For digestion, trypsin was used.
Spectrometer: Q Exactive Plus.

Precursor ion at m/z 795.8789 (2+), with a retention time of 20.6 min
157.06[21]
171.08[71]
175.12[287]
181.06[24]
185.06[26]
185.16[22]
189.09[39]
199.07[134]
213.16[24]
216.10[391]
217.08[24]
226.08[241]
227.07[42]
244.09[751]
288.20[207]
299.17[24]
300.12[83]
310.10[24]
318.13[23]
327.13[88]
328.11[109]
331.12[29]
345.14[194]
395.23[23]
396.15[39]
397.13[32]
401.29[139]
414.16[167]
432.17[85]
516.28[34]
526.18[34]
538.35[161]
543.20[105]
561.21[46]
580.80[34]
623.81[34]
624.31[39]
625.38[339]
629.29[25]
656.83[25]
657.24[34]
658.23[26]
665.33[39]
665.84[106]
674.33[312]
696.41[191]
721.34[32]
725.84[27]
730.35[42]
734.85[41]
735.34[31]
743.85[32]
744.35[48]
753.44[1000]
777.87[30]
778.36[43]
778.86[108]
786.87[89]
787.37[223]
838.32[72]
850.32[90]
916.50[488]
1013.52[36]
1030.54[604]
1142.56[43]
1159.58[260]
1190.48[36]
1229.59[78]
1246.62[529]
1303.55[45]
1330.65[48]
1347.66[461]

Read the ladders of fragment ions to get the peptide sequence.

The precursor's neutral mass is 1589.743 Da, given m/z 795.8789 and charge 2+.

Take water plus a proton (19.018) as the start and read the y series from the C-terminus:
y1 175.12: +156.10 = R
y2 288.20: +113.08 = L/I
y3 401.29: +113.09 = L/I
y4 538.35: +137.06 = H
y5 625.38: +87.03 = S
y6 696.41: +71.03 = A
y7 753.44: +57.03 = G
y8 916.50: +163.06 = Y
y9 1030.54: +114.04 = N
y10 1159.58: +129.04 = E
y11 1246.62: +87.04 = S
y12 1347.66: +101.04 = T
How far from the last y ion to MH+? 243.09 = a mass that would fit D + Q, or E + N, or G + W

With a proton (1.007) as the starting point, the b ladder from the N-terminus reads:
b2 244.09: +243.08 = a mass that would fit D + Q, or E + N, or G + W
b3 345.14: +101.05 = T
b4 432.17: +87.03 = S
b5 561.21: +129.04 = E
b7 838.32: +277.11 = a mass that would fit N + Y
b? 1190.48: +352.16 = a gap, left open
b? 1303.55: +113.07 = L/I
From the last b ion up to MH+ less water: 269.19 = a mass that would fit L/I + R

Partial sequence: <243.08>TSENYGASHLLR. Any L could be I.

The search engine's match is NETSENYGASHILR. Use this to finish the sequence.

NE accounts for the 243.08 gap (calc. 243.086).
The peptide's calculated mass is 1589.743 Da.

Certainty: firm
Annotated peaks: 175.12 (y1), 288.20 (y2), 401.29 (y3), 538.35 (y4), 625.38 (y5), 696.41 (y6), 753.44 (y7), 916.50 (y8), 1030.54 (y9), 1159.58 (y10), 1246.62 (y11), 623.81 (y11++), 1347.66 (y12), 674.33 (y12++), 244.09 (b2), 345.14 (b3), 432.17 (b4), 561.21 (b5), 838.32 (b7), 1190.48 (b11), 1303.55 (b12), 1013.52 (y9-NH3), 1142.56 (y10-NH3), 1229.59 (y11-NH3), 1330.65 (y12-NH3), 665.33 (y12-H2O++), 730.35 (y13-NH3++), 226.08 (b2-H2O), 227.07 (b2-NH3), 327.13 (b3-H2O), 328.11 (b3-NH3), 414.16 (b4-H2O), 543.20 (b5-H2O), 657.24 (b6-H2O), 658.23 (b6-NH3), 216.10 (a2), 786.87 (p-H2O++), 787.37 (p-NH3++), 171.08 (int(TS-H2O)), 189.09 (int(TS)), 199.07 (int(SE-H2O)), 217.08 (int(SE)), 300.12 (int(ETS-H2O)), 318.13 (int(ETS)), 331.12 (int(SEN)), 624.31 (y11++ isotope)